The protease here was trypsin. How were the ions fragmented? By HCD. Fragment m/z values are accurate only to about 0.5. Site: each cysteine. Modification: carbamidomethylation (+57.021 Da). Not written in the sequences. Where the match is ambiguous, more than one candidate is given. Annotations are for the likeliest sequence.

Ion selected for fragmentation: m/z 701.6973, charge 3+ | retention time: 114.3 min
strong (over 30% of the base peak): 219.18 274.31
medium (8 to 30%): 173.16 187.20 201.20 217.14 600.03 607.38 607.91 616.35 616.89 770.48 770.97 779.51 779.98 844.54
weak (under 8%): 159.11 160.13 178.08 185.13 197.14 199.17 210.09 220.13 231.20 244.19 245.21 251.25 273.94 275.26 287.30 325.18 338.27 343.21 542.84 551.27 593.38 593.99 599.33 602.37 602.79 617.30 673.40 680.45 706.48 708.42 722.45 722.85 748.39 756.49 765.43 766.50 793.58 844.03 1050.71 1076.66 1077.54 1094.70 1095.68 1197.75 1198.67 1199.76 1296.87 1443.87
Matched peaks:
219.18	y2 +SL
245.21	b2 +FP
766.50	b7
1094.70	b10 +QIS
616.35	b11^2+ +H
1443.87	b13 +LV
722.45	b13^2+
779.51	b14^2+ +N
844.03	b15^2+ +E
201.20	y2-H2O
748.39	b7-H2O
1076.66	b10-H2O
607.38	b11-H2O^2+
770.48	b14-H2O^2+
217.14	a2
1095.68	b10 isotope
Best hit: FPSGTFEQISHLVNEVVSL
Estimated probability: 0.90
PTMs: none
Elemental formula: C96H147N23O30
Calculated monoisotopic mass: 2102.0684 Da
Precursor mass error: +0.8 ppm
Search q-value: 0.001
Neutral mass: 2102.070 Da
Specificity: one end was not made by the enzyme
Order not fixed by the main ion series: F1-P2, S3-E7, Q8-S10, L12-V13, S18-L19